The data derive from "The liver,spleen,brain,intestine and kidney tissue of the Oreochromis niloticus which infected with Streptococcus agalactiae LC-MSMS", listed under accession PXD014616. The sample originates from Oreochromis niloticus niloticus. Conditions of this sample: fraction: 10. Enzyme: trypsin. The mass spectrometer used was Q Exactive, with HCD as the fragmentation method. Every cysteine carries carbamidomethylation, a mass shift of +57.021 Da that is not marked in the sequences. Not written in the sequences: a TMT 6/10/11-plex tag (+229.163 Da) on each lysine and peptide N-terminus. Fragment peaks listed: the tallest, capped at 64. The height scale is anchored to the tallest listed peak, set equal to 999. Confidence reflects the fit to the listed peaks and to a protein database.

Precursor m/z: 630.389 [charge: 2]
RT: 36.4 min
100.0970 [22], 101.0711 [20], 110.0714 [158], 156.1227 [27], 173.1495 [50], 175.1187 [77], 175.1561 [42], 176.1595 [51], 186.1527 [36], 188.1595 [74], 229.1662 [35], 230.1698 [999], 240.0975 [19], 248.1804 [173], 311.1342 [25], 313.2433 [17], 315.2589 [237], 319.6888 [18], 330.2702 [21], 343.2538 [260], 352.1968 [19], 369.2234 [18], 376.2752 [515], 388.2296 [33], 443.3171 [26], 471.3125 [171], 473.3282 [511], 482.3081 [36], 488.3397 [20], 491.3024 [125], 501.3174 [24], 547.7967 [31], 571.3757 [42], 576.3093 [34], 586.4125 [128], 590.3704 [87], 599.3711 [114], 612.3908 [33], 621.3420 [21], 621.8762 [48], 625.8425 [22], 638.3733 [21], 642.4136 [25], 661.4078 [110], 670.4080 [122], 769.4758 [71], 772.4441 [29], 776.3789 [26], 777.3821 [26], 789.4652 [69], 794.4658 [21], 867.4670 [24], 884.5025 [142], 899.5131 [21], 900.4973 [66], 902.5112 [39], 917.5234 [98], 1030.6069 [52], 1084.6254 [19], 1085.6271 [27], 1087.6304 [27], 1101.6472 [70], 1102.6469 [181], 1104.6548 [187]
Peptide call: IQQAVDK
Confidence: almost certain, 99%
Modified residues: only the fixed ones
Chemical formula: C50[13C]8H100N12[15N]2O16
Cleavages seen: 6 of 6
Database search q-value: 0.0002
Neutral mass: 1258.763 Da
Peak assignments:
100.0970 [22] "unknown", 101.0711 [20] "Q immonium", 110.0714 [158] "unknown", 156.1227 [27] "unknown", 173.1495 [50] "unknown", 175.1187 [77] "unknown", 175.1561 [42] "unknown", 176.1595 [51] "unknown", 186.1527 [36] "unknown", 188.1595 [74] "unknown", 229.1662 [35] "unknown", 230.1698 [999] "cleaved tag", 240.0975 [19] "unknown", 248.1804 [173] "unknown", 311.1342 [25] "unknown", 313.2433 [17] "unknown", 315.2589 [237] "a1", 319.6888 [18] "unknown", 330.2702 [21] "unknown", 343.2538 [260] "b1", 352.1968 [19] "unknown", 369.2234 [18] "unknown", 376.2752 [515] "y1", 388.2296 [33] "unknown", 443.3171 [26] "a2", 471.3125 [171] "b2", 473.3282 [511] "unknown", 482.3081 [36] "unknown", 488.3397 [20] "unknown", 491.3024 [125] "y2", 501.3174 [24] "unknown", 547.7967 [31] "unknown", 571.3757 [42] "a3", 576.3093 [34] "unknown", 586.4125 [128] "unknown", 590.3704 [87] "y3", 599.3711 [114] "b3", 612.3908 [33] "unknown", 621.3420 [21] "unknown", 621.8762 [48] "parent-NH3^2", 625.8425 [22] "unknown", 638.3733 [21] "unknown", 642.4136 [25] "a4", 661.4078 [110] "y4", 670.4080 [122] "b4", 769.4758 [71] "b5", 772.4441 [29] "y5-NH3", 776.3789 [26] "unknown", 777.3821 [26] "unknown", 789.4652 [69] "y5", 794.4658 [21] "unknown", 867.4670 [24] "unknown", 884.5025 [142] "b6", 899.5131 [21] "y6-H2O", 900.4973 [66] "y6-NH3", 902.5112 [39] "unknown", 917.5234 [98] "y6", 1030.6069 [52] "unknown", 1084.6254 [19] "unknown", 1085.6271 [27] "unknown", 1087.6304 [27] "unknown", 1101.6472 [70] "unknown", 1102.6469 [181] "unknown", 1104.6548 [187] "unknown"